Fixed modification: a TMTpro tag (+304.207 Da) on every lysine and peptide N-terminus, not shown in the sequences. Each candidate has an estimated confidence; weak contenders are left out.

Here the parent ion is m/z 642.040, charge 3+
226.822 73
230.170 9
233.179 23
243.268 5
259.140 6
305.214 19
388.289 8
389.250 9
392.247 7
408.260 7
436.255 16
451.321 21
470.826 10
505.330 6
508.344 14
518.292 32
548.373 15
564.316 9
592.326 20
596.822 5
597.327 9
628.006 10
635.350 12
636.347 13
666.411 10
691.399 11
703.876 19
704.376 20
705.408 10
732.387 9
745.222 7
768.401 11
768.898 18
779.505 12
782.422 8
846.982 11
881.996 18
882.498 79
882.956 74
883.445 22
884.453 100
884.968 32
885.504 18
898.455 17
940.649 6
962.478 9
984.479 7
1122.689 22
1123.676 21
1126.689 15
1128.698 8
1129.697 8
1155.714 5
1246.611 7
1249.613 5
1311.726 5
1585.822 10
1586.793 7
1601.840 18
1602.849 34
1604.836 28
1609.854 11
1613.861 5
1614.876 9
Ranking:
1. MQAFSDKGK, probability 90%
PTMs: only the fixed ones; Formula: C67[13C]21H145N15[15N]6O23S; Matched intensity: 12%; Backbone bonds with an ion: 7 of 8; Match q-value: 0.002; Measured neutral mass: 1923.098 Da
Ions assigned: 305.21: cleaved tag; 408.26: a1; 436.26: b1; 451.32: y1; 470.83: y3++; 508.34: y2; 564.32: b2; 635.35: b3; 782.42: b4; 940.65: y3; 984.48: b6
Probably co-isolated: TGELTRTEVDELTR [z=3] - 389.25: y3; 518.29: y4; 592.33: b3; 705.41: b4; 732.39: y6; 962.48: y8

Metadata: Proteolysis: trypsin. Note that the instrument was Orbitrap Fusion Lumos.